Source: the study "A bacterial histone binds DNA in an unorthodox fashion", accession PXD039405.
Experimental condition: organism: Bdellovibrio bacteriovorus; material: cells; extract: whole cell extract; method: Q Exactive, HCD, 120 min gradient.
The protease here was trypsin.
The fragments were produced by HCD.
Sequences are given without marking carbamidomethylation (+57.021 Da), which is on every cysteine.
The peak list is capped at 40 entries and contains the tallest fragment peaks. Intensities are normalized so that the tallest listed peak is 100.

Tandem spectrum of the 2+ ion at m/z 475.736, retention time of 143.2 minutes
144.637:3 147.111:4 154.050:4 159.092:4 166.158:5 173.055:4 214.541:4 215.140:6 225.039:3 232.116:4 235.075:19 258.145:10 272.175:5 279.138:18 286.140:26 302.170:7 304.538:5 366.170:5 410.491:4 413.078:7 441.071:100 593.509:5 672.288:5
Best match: DGLIWSM(ox)L - firm
Chemical formula: C43H67N9O13S
Theoretical neutral mass: 949.4579 Da
Explained intensity: 31%
Cleavages seen: 4 of 7
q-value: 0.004
Residues whose order the peaks leave open: D1-G2, I4-W5, M7-L8
Marked peaks: b3 at 286.14 | y2 at 279.14 | a3 at 258.15 | y3-CH4SO at 302.17 | y2-CH4SO at 215.14 | y3 at 366.17 | b2 at 173.06 | imm(W) at 159.09